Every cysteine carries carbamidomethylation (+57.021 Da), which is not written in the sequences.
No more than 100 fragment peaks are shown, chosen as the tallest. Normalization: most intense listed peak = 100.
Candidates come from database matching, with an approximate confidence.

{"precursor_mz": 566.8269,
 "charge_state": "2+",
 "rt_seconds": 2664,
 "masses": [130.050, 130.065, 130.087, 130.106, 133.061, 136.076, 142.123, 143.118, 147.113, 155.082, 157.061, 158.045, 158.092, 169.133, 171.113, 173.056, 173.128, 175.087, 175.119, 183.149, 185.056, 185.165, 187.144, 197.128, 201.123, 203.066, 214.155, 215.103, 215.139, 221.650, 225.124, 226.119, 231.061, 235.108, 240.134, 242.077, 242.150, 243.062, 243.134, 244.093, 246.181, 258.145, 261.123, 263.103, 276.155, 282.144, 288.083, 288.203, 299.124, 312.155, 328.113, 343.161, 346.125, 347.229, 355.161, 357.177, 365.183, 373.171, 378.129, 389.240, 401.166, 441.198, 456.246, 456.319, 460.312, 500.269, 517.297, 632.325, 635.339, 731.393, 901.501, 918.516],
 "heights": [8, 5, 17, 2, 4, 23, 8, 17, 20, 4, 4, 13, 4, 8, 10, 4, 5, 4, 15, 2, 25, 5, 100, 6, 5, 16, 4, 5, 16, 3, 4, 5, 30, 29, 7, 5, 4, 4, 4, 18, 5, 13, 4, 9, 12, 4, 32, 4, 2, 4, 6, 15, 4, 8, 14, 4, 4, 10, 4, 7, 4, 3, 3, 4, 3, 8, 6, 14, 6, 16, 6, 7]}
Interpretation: TIEDTLLTVK (near certain)
Chemical formula: C50H89N11O18; Monoisotopic mass: 1131.6387 Da; Precursor error: +0.5 ppm; Share of listed intensity explained: 27%; Protein match: ADP ribosylation factor interacting protein 1 (ARFIP1, A0A9L0SPK4); Location: 337-346; Taxon: Equus caballus; Residues whose order the peaks leave open: T1-I2, E3-L6
Matched peaks:
130.087,y1-NH3
147.113,y1
187.144,a2
197.128,b2-H2O
215.139,b2
246.181,y2
328.113,int. EDT-H2O
346.125,int. EDT
347.229,y3
441.198,b4-H2O
460.312,y4
918.516,y8

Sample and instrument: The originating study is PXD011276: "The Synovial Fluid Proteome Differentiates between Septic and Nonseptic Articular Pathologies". In terms of species, the sample is from Equus caballus. Experimental condition: material: synovial fluid; health: healthy; collection: post mortem, abattoir; extract: ProteoMiner low-abundance protein enrichment, on-bead tryptic digest. Proteins were digested with trypsin. Instrument: Q Exactive.